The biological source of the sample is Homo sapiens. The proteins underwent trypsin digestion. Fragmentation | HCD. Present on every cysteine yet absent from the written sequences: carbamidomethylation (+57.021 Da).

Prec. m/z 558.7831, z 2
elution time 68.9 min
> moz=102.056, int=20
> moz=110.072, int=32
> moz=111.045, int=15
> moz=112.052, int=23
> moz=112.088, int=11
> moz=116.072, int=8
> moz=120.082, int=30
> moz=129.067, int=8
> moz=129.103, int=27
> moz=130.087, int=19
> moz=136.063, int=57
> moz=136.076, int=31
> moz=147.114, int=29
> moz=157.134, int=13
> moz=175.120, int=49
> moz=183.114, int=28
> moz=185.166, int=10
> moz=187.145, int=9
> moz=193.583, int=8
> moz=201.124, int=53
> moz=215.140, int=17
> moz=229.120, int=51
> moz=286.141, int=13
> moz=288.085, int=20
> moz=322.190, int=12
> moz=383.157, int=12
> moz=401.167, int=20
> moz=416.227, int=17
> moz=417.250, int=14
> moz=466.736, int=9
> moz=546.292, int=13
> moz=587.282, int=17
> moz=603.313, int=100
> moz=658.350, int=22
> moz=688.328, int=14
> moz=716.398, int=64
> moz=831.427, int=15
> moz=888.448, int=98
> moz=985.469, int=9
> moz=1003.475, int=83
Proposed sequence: LDGDLGQ[Deamidated]IER - 99%
Elemental formula: C46H77N13O19; Error: +5.2 ppm; Matched intensity: 59%; Backbone bonds with an ion: 8 of 9; From protein: Envoplakin (EVPL, Q92817); Location: 534-543; Species: Homo sapiens; Precursor neutral mass: 1115.552 Da; Order not shown by the fragments: I8-E9
Fragment ions: 102.06 Imm-E, 112.09 Imm-R-NH3, 175.12 y1, 201.12 a2, 229.12 b2, 286.14 b3, 288.09 int. DGD, 383.16 b4-H2O, 401.17 b4, 417.25 y3, 546.29 y4, 603.31 y5, 716.40 y6, 831.43 y7, 888.45 y8, 985.47 y9-H2O, 1003.48 y9